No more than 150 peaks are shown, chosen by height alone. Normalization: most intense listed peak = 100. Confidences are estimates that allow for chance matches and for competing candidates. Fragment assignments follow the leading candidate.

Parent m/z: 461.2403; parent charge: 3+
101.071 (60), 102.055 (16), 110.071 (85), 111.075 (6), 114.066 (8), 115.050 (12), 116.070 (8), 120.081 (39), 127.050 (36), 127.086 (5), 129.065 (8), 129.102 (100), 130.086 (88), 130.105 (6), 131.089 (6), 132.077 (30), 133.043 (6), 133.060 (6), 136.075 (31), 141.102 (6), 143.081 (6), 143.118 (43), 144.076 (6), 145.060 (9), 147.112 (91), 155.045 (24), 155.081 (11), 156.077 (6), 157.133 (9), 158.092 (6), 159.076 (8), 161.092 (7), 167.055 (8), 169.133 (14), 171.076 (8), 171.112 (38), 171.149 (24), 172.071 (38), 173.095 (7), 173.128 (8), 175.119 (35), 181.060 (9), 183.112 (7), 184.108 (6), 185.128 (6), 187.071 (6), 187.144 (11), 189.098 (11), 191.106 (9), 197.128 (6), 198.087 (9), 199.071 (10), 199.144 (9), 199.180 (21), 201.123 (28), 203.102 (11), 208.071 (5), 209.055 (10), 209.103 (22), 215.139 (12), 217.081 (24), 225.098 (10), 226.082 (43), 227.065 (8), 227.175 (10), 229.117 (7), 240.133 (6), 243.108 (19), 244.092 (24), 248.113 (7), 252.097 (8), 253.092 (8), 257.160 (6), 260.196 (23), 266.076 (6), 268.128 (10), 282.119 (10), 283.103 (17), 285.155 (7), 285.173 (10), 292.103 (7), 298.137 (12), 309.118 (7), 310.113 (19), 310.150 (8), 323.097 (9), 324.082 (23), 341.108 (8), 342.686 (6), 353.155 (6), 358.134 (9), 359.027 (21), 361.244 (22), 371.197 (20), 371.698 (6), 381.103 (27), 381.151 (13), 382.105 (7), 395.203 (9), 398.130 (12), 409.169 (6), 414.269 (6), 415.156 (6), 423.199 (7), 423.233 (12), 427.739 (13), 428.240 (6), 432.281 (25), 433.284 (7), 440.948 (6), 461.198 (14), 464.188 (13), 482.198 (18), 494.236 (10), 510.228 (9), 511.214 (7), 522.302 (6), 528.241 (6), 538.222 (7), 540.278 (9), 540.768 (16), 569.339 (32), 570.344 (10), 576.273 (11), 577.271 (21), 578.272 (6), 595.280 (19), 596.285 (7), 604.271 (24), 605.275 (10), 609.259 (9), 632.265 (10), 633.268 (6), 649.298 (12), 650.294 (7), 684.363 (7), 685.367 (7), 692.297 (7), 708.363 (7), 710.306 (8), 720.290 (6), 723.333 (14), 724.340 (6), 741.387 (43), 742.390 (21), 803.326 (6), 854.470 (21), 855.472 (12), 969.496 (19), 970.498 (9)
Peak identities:
y(1) +K: 147.112
y(2) +L: 260.196
y(3) +T: 361.244
y(4) +A: 432.281
y(5) +H: 569.339
y(5)²⁺: 285.173
y(6) +D: 684.363
y(6)²⁺: 342.686
y(7) +G: 741.387
y(7)²⁺: 371.197
y(8) +L: 854.470
y(8)²⁺: 427.739
y(9) +D: 969.496
b(2) +LG: 171.112
b(3) +N: 285.155
b(5) +QD: 528.241
y(1)-H2O: 129.102
y(1)-NH3: 130.086
y(4)-H2O: 414.269
y(10)-H2O²⁺: 540.278
y(10)-NH3²⁺: 540.768
b(3)-NH3: 268.128
b(4)-H2O: 395.203
b(5)-H2O: 510.228
b(5)-NH3: 511.214
a(2): 143.118
a(3): 257.160
int GDH: 310.113
int HAT: 310.150
int NQD: 358.134
int GDHA: 381.151
int GNQD: 415.156
int LGDH: 423.199
int HATL: 423.233
immonium Q: 101.071
immonium H: 110.071
immonium H 13C: 111.075
y(1)-H2O 13C: 130.105
y(1)-NH3 13C: 131.089
y(7)²⁺ 13C: 371.698
y(8)²⁺ 13C: 428.240
y(4) 13C: 433.284
y(5) 13C: 570.344
y(7) 13C: 742.390
y(8) 13C: 855.472
y(9) 13C: 970.498
Suggested sequence: LGNQDLGDHATLK [very strong]
Residues whose order the peaks leave open: L1-G2

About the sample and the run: Species of origin: Rattus norvegicus. Conditions of this sample: method: nanoLC-MS/MS, data-dependent acquisition, label-free. Digestion of the proteins employed trypsin.